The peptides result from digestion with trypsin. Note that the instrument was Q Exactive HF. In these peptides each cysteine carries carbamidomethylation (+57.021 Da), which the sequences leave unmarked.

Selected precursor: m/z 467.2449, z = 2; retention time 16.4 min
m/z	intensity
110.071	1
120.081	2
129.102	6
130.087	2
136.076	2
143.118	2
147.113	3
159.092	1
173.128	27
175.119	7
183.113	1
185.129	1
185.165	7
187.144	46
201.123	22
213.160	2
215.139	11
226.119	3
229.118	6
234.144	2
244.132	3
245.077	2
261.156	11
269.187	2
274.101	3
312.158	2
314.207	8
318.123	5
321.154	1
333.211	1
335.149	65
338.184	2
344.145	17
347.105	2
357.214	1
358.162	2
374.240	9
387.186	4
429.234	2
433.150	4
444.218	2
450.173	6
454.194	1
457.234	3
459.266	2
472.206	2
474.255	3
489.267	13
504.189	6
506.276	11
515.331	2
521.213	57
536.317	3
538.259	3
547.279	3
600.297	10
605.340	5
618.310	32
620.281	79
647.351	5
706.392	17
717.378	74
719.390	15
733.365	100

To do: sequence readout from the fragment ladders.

Precursor record: m/z 467.2449 | charge 2+ | neutral mass 932.475 Da.

y-ion ladder, read starting at the C-terminus, from H2O plus a proton (19.018):
y1 175.119: +156.101 = R
y2 335.149: +160.030 = C(+57.02)
y3 450.173: +115.024 = D
y4 521.213: +71.040 = A
y5 620.281: +99.068 = V
y6 733.365: +113.084 = L/I
What remains between the final y ion and the whole peptide (MH+)? 200.12 = a gap that may be L/I + S, or T + V (this step gives no order)

The b ladder begins at 1.007 (a proton) and is read from the N-terminus:
b2 201.123: +200.116 = a gap that may be L/I + S, or T + V (this step gives no order)
b3 314.207: +113.084 = L/I

From these steps alone: <gap 200.116>LVADCR. Read L as L or I.

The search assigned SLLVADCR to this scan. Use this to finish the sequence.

SL accounts for the 200.116 gap (calc. 200.116).
The whole peptide comes to 932.475 Da, against 932.475 measured.

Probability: 99%
Assigned peaks:
ion	m/z
y6	733.365
y5	620.281
y2	335.149
y4	521.213
a2	173.128
b2	201.123
b3	314.207
y1	175.119
int(LV-CO)	185.165
y3	450.173
y4-NH3	504.189
y2-NH3	318.123
y3-NH3	433.150
int(LV)	213.160
b2-H2O	183.113